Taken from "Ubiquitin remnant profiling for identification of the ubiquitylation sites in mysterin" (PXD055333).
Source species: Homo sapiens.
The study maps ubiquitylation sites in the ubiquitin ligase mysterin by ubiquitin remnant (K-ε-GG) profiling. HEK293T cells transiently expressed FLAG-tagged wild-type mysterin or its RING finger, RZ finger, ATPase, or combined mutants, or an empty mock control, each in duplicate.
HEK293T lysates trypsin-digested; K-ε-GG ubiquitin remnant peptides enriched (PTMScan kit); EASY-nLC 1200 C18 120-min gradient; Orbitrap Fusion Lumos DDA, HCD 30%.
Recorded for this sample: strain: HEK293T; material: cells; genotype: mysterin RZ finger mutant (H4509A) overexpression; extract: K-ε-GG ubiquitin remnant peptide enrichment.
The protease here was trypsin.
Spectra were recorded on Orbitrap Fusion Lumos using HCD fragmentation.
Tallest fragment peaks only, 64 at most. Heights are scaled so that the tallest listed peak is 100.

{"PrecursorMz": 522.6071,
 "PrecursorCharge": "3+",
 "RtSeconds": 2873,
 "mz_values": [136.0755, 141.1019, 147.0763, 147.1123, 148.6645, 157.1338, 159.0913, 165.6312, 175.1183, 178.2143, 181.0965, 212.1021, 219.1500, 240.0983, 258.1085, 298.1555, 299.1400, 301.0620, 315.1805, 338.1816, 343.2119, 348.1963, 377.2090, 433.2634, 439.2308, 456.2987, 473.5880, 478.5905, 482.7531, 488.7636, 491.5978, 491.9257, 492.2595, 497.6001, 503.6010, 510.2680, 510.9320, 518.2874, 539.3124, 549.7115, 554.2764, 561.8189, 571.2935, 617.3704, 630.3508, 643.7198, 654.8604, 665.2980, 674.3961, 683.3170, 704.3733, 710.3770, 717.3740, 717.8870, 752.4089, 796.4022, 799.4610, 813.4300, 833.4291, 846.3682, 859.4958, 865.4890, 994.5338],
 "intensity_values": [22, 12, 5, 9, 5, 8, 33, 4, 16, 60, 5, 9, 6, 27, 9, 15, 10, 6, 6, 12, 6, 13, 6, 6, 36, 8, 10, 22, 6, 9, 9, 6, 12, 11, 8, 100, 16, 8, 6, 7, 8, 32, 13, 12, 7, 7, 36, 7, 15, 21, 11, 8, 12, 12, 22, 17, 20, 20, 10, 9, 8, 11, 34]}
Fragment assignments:
175.12,y(1) +R
338.18,y(2) +Y
439.23,y(3) +T
510.27,y(4) +A
752.41,y(5) +K(gg)
865.49,y(6) +L
994.53,y(7) +E
561.82,y(8)++ +K
654.86,y(9)++ +W
258.11,b(2) +EQ
492.26,y(4)-H2O
488.76,y(7)-H2O++
710.38,y(10)-NH3++
240.10,b(2)-H2O
554.28,b(4)-H2O
683.32,b(5)-H2O
796.40,b(6)-H2O
315.18,internal WK
136.08,Imm-Y
159.09,Imm-W
Likeliest peptide: EQWKELK(gg)ATYR
Posterior probability: 0.99
Other contenders: none close
Modifications: a diglycine remnant of ubiquitin on K7
Intensity explained: 50%
Backbone bonds with an ion: 9 of 10
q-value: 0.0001
Protein: Outer kinetochore KNL1 complex subunit ZWINT (ZWINT, O95229)
Residues: 94-104
Organism: Homo sapiens
Neutral mass: 1564.799 Da
Stretches of unproven order: E1-Q2